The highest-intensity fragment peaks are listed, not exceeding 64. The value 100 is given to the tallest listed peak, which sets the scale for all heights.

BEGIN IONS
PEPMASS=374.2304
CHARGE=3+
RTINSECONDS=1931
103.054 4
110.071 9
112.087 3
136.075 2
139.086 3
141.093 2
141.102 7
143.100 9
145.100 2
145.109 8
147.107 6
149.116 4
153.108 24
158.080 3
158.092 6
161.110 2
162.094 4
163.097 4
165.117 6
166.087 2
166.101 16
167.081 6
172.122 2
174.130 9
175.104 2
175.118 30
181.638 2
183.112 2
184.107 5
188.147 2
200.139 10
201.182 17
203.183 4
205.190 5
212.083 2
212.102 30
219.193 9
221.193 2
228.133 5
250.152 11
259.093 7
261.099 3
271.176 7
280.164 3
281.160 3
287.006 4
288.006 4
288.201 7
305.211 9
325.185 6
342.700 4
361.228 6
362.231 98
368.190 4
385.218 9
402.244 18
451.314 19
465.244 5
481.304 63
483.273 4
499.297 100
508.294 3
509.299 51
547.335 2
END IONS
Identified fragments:
175.118  y1
288.201  y2
402.244  y3
499.297  y4
250.152  y4 2+
362.231  b1
509.299  b2
158.092  y1-NH3
271.176  y2-NH3
385.218  y3-NH3
481.304  a2
184.107  int(PN-CO)
200.139  int(NI-CO)
212.102  int(PN)
228.133  int(NI)
325.185  int(IPN)
112.087  Imm-R-NH3
305.211  cleaved tag
Hits:
* (+304.21)-GFIPNIR (99%)
PTMs: an iTRAQ 8-plex tag on the N-terminus
Mass error: -1.2 ppm
Matched intensity: 66%
Bonds covered: 6 of 6
Precursor neutral mass: 1119.669 Da
Order not shown by the fragments: none

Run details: The digesting enzyme was trypsin. The peptides were measured on Q Exactive.